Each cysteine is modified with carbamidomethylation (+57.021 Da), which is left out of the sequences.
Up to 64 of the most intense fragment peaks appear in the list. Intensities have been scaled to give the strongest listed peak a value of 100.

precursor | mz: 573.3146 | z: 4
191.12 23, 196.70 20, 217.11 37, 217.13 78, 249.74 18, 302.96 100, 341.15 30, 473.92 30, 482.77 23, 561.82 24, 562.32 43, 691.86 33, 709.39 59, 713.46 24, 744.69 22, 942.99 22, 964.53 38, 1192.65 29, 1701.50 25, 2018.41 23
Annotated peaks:
ion	m/z
y4	562.32
y8	964.53
y8^2	482.77
y10 +DI	1192.65
y12^2 +PQ	709.39
b7	713.46
int(PQD)	341.15
Leading candidate: LSKLTGICPQDITSTLHHLR
Reliability: 0.90
Not ruled out: -
Modified residues: only the fixed ones | Formula: C99H168N30O30S | Calculated mass: 2289.2263 Da | Precursor mass error: +1.3 ppm | Share of listed intensity explained: 35% | From protein: Histone acetyltransferase KAT6A (KAT6A, Q92794) | Position in protein: 716-735 | Taxon: Homo sapiens | Neutral mass: 2289.229 Da | Order not fixed by the main ion series: L1-I7, P9-Q10, D11-I12, T13-L16, H17-R20

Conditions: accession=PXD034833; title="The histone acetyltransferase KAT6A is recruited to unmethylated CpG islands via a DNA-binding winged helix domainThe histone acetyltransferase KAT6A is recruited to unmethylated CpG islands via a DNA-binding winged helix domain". The sample was sourced from Homo sapiens. Experimental condition: strain: HEK293; material: cells; extract: FLAG immunoprecipitation. Proteins were proteolysed with trypsin. Note that the data were acquired on Q Exactive HF with HCD fragmentation.